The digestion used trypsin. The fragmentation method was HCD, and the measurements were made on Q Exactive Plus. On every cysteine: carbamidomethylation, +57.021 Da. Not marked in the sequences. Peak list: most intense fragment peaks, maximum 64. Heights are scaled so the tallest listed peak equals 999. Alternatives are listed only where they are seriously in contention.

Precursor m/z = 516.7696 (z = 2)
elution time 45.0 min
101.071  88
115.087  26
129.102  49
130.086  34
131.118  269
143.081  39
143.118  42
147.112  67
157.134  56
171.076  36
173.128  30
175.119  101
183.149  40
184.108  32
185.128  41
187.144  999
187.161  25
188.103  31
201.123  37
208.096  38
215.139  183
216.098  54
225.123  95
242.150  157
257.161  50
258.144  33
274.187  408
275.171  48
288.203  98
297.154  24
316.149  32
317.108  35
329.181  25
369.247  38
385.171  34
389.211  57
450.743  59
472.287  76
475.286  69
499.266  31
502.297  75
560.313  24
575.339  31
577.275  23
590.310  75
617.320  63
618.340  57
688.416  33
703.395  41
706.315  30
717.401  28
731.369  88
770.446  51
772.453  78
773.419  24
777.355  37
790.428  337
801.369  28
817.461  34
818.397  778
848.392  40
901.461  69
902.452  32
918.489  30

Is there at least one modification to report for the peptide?
No modifications to list.

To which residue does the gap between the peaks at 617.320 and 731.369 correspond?
That is a gap of 114.049, so it matches asparagine (N) (residue mass 114.043).

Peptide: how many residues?
Length: 9 residues.

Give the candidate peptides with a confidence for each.
TLSNDLDVR
Confidence: near certain
Other contenders: n/a

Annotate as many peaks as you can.
- int(LS-CO), 173.13
- y1, 175.12
- a2, 187.14
- int(LS), 201.12
- b2, 215.14
- y2-NH3, 257.16
- y2, 274.19
- int(SND), 317.11
- y3, 389.21
- y4, 502.30
- y5, 617.32
- y6, 731.37
- y7-NH3, 801.37
- y7, 818.40
Probably mixed in: LQSLDSLQK, charge 2, m/z 516.29; its peaks: y1 147.11, b2 242.15, y2 275.17, b3 329.18, y4 475.29, y5 590.31, y6 703.40, y7 790.43, y8 918.49